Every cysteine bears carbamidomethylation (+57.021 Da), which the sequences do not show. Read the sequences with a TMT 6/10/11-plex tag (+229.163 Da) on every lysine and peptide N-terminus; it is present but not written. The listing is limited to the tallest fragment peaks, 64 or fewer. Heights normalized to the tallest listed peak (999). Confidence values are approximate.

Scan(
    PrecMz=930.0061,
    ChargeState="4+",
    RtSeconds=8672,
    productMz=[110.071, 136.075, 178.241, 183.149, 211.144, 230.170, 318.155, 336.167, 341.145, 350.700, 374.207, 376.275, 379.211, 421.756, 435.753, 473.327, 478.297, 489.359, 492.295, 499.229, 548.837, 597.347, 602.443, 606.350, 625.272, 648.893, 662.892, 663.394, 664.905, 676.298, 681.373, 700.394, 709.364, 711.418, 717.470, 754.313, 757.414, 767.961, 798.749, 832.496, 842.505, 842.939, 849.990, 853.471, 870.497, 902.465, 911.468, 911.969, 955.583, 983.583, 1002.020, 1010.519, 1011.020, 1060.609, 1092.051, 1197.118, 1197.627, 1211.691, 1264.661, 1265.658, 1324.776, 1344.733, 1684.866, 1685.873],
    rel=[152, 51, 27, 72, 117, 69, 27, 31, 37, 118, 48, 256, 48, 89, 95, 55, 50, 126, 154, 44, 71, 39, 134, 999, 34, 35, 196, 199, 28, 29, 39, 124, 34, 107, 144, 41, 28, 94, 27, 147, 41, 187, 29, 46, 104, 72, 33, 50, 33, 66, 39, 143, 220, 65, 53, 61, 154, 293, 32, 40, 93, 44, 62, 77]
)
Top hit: RAQDGIILDLPLYPTHPQDFHEVDDLIK (very high)
Modifications: only the fixed ones; Formula: C164[13C]8H268N40[15N]2O49; Share of listed intensity explained: 92%; Bond coverage: 19 of 27; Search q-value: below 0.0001; Organism: Felis catus; Observed mass: 3715.995 Da
Peak identities: 110.07 H immonium; 136.08 Y immonium; 183.15 internal LP-CO; 211.14 internal LP; 230.17 cleaved tag; 318.16 internal PTH-H2O; 336.17 internal PTH; 341.15 internal PQD; 350.70 b4^2+; 374.21 internal PLY; 376.28 y1; 379.21 b5^2+; 435.75 b6^2+; 489.36 y2; 492.30 b7^2+; 499.23 internal YPTH; 548.84 b8^2+; 597.35 b9-H2O^2+; 602.44 y3; 606.35 b9^2+; 625.27 internal PQDFH; 662.89 b10^2+; 663.39 b10^2+ M+1; 700.39 b4; 709.36 internal PLYPTH; 711.42 b11^2+; 717.47 y4; 754.31 internal PQDFHE; 757.41 b5; 767.96 b12^2+; 832.50 y5; 842.51 a6; 842.94 y12^2+; 853.47 b6-NH3; 870.50 b6; 902.47 y13-H2O^2+; 911.47 y13^2+; 911.97 y13^2+ M+1; 955.58 a7; 983.58 b7; 1010.52 y15^2+; 1011.02 y15^2+ M+1; 1060.61 y7; 1092.05 y16^2+; 1197.12 y18^2+; 1197.63 y18^2+ M+1; 1211.69 b9; 1324.78 b10; 1344.73 y9; 1684.87 y12; 1685.87 y12 M+1

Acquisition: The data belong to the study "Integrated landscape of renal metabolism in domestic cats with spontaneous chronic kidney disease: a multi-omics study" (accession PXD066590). Organism of origin: Felis catus. Recorded for this sample: material: kidney cortex. The protease here was trypsin. Spectra from Orbitrap Fusion Lumos.